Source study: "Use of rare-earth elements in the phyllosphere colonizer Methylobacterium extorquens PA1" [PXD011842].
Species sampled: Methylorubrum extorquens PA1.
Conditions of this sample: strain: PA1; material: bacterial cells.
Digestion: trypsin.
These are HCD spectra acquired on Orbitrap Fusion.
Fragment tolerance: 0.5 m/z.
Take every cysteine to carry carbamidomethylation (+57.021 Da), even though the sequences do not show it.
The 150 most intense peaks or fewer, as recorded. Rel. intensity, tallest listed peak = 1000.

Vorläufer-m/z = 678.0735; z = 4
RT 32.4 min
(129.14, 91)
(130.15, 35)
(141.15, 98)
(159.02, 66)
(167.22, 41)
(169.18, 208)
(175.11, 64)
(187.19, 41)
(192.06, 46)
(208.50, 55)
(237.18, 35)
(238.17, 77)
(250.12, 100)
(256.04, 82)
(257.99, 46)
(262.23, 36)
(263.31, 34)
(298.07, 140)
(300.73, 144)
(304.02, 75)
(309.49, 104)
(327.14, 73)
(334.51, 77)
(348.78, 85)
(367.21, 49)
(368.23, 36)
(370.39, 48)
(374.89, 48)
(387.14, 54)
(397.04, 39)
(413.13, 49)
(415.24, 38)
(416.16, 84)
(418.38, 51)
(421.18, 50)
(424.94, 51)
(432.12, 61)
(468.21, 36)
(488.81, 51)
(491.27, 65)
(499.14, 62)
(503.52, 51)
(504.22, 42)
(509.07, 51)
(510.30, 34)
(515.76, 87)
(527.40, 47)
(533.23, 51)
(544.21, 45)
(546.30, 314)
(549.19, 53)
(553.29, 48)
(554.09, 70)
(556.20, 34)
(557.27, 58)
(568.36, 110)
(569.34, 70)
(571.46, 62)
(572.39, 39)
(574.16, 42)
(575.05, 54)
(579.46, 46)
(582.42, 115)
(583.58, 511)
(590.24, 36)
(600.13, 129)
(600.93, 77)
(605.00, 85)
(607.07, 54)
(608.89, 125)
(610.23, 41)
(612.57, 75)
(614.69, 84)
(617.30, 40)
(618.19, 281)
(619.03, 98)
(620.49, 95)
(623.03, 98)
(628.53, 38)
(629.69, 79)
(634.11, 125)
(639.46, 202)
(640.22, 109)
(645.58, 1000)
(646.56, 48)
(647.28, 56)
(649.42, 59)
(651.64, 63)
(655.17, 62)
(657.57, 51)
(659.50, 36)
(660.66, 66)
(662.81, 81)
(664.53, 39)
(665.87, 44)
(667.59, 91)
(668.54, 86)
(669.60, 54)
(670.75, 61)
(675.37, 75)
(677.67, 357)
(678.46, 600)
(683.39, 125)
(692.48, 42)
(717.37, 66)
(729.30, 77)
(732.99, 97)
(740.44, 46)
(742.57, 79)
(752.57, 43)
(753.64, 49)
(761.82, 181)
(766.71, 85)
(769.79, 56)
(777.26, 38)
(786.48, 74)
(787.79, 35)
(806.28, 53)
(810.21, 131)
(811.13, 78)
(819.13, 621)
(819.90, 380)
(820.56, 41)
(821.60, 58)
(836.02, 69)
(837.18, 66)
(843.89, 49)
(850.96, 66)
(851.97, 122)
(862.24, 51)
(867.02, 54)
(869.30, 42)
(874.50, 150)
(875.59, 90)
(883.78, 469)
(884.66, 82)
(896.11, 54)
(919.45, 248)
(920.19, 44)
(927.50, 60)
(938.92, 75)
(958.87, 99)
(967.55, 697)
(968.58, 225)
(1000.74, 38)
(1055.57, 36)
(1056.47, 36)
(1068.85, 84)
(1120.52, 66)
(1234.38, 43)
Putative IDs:
  GTPASCTTPAEN[Deamidated]GMVVHTQTDKLHR: more likely than not, 80%
Matched peaks:
- 141.15: b2-H2O+
- 159.02: b2+
- 175.11: y1+
- 256.04: b3+
- 327.14: b4+
- 546.30: y14+++ or a6+
- 553.29: y4+
- 568.36: y9++
- 574.16: b6+
- 645.58: y17+++
- 667.59: y11++
- 675.37: b7+
- 732.99: y12++
- 761.82: y13++
- 819.13: y14++
- 874.50: y15-H2O++
- 883.78: y15++
- 919.45: y16++
- 967.55: y17++
- 1068.85: y19++